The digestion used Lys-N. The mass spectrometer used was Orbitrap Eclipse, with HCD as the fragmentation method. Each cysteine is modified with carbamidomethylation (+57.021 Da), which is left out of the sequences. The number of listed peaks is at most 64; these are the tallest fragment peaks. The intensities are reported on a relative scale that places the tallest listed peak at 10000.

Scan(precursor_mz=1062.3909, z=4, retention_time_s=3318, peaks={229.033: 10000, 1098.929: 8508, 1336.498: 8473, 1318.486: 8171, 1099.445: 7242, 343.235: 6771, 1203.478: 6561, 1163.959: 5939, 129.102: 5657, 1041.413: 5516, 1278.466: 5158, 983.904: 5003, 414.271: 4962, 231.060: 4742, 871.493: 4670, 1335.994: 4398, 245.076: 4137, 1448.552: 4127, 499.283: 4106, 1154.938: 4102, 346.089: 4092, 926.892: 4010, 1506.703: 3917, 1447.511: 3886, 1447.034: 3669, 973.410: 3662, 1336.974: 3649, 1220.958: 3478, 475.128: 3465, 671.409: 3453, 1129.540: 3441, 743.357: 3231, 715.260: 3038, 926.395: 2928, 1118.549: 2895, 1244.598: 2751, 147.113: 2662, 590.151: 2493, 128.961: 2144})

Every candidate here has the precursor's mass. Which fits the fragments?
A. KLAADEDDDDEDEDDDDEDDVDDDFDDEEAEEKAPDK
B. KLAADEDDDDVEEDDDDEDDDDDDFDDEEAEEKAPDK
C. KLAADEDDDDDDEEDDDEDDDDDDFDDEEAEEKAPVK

C, peptide KLAADEDDDDDDEEDDDEDDDDDDFDDEEAEEKAPVK. The b and y ions that match come to 10 for A, 4 for B and 20 for C.

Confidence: secure
Fragment matches: y1 at 147.113; y3 at 343.235; y4 at 414.271; y6 at 671.409; y8 at 871.493; y11 at 1244.598; y13 at 1506.703; y16++ at 926.395; y17++ at 983.904; y18++ at 1041.413; y19++ at 1098.929; y21++ at 1220.958; y22++ at 1278.466; y23++ at 1335.994; b5 at 499.283; b7 at 743.357; b9 at 973.410; b11 at 1203.478; b12 at 1318.486; b13 at 1447.511; y1-H2O at 129.102; y20-NH3++ at 1154.938; b13-H2O++ at 715.260; internal-DD at 231.060; internal-DE at 245.076; internal-DDD at 346.089; internal-DEDD at 475.128; y16++ M+1 at 926.892; y23++ M+1 at 1336.498